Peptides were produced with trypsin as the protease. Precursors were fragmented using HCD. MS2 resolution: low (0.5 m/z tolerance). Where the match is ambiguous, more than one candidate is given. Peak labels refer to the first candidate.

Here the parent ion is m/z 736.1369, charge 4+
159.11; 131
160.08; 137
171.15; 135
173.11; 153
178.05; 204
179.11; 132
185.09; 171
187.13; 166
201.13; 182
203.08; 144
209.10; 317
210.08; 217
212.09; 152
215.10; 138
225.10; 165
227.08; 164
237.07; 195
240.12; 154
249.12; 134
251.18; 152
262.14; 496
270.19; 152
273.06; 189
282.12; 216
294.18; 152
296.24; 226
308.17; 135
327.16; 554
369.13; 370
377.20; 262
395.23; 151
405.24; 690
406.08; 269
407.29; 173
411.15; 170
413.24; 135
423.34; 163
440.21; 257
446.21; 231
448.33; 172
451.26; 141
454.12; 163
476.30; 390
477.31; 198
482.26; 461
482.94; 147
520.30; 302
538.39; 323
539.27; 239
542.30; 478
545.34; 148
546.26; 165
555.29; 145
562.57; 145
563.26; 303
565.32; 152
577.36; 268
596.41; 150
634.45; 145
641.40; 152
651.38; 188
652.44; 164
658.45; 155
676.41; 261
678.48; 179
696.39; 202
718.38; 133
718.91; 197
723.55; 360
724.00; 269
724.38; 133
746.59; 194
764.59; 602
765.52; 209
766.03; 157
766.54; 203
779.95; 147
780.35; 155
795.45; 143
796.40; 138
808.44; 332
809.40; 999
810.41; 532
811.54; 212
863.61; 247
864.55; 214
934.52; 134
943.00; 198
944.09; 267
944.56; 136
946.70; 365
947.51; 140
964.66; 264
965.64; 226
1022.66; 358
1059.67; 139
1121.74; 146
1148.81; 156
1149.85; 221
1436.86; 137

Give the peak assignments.
809.40 is y(8); 405.24 is y(4); 764.59 is b(7) or y(21) 3+; 810.41 is y(8) isotope; 542.30 is y(5); 946.70 is b(9)-H2O; 723.55 is b(13) 2+; 538.39 is b(5); 520.30 is b(5)-H2O or b(14) 3+; 406.08 is y(4) isotope; 964.66 is b(9); 863.61 is b(8); 296.24 is b(3)-H2O; 943.00 is b(17) 2+; 651.38 is b(6); 423.34 is a(4) or b(8)-H2O 2+; 1148.81 is b(11); 641.40 is y(6); 779.95 is b(14) 2+; 482.94 is b(9) 2+ or b(13) 3+; 451.26 is b(4); 947.51 is b(9)-H2O isotope; 1059.67 is b(10)-H2O

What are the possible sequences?
LLSHSLLVTLAC[+57.0215]HLPNDFTPAVHASLD - 99%